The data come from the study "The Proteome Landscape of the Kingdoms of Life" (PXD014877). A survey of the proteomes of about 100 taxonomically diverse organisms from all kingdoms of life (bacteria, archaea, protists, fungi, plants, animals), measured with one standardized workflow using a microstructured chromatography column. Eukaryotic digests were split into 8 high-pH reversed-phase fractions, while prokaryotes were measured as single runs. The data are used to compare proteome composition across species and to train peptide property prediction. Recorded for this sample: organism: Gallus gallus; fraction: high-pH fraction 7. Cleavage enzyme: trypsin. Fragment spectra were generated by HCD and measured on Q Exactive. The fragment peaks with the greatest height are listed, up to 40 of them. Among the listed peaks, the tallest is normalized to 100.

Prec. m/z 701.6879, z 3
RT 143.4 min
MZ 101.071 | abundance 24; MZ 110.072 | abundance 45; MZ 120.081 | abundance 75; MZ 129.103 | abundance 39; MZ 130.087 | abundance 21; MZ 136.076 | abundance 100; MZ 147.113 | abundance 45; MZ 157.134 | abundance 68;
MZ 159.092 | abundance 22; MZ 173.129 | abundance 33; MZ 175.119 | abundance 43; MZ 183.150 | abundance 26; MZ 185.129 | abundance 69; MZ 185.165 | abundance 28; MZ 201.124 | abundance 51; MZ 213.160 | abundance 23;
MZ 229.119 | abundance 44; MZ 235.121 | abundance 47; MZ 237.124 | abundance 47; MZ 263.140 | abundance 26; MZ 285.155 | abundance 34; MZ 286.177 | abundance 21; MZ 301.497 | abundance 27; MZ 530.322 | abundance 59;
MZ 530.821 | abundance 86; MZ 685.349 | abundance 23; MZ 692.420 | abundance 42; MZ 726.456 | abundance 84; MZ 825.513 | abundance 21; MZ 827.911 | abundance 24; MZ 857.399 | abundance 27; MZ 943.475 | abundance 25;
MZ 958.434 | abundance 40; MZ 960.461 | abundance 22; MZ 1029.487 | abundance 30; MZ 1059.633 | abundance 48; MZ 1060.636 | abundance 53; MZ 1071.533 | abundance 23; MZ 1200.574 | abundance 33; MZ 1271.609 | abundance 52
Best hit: LATYGINVAELTGDHQLC(+57.02)K (confidence 99%)
Chemical formula: C91H147N25O30S | Theoretical neutral mass: 2102.0466 Da | Precursor error: -2.3 ppm | Backbone bonds with an ion: 9 of 18 | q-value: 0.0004 | Residues the ladder does not order: L1-A2, G5-V8, L11-T12, G13-D14, H15-C18
Interpreted peaks: 136.076 = imm. Y, 185.129 = b2, 157.134 = a2, 1271.609 = y11, 147.113 = y1, 110.072 = imm. H, 129.103 = y1-H2O, 285.155 = int. GIN, 1200.574 = y10, 857.399 = y7, 101.071 = imm. Q, 827.911 = y15^2, 685.349 = y5, 1071.533 = y9, 130.087 = y1-NH3, 286.177 = b3